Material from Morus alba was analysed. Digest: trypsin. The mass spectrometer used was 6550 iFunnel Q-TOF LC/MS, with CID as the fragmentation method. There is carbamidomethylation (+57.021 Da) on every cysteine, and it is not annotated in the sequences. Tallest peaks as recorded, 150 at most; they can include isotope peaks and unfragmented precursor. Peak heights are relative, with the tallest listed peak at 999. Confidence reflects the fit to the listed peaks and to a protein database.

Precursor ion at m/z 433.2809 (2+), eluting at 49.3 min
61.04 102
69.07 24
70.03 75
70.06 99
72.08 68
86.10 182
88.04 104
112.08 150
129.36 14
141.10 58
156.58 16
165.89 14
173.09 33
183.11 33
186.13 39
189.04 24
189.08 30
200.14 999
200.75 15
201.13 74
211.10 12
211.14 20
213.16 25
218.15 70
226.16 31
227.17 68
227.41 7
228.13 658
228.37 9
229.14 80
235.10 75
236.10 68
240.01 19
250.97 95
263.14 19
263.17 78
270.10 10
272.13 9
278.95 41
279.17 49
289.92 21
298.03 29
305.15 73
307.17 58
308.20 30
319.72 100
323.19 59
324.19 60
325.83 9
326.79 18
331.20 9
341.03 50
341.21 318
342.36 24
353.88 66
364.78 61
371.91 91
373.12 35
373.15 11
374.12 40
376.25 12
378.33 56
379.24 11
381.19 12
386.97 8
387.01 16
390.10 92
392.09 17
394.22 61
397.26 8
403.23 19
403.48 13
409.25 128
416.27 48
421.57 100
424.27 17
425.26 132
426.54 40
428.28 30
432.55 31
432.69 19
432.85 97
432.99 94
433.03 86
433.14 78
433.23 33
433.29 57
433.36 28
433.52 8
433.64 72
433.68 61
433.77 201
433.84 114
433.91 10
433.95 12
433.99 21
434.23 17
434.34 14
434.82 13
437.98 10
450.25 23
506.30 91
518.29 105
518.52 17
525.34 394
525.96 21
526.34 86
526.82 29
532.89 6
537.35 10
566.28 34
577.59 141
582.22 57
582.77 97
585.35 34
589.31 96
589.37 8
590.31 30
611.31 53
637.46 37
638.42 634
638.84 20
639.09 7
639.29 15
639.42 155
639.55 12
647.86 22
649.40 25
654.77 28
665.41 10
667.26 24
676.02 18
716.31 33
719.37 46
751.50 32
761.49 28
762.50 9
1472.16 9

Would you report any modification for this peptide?
No modification to report.

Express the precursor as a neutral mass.
A neutral mass of 864.547 Da follows from (m/z − 1.00728) × 2.

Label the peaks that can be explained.
70.06 → Imm-P
86.10 → Imm-L/I
200.14 → a2
211.14 → internal IP
218.15 → y2
228.13 → b2
229.14 → b2 iso1
263.17 → y5++
319.72 → y6++
324.19 → b3-NH3
341.21 → b3
376.25 → y7++
424.27 → parent-H2O++
428.28 → y4
518.29 → b5-NH3
525.34 → y5
526.34 → y5 iso1
638.42 → y6
751.50 → y7

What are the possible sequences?
NIIPPLAK
How sure: 90%

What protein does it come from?
L-lactate dehydrogenase (L484_019051, W9R4S2, Morus notabilis), residues 136 to 143.

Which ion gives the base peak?
m/z 200.14 corresponds to a2, i.e. the first 2 residues (NI), charge 1+, minus CO.

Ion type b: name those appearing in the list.
b2 and b3.

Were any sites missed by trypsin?
No missed sites.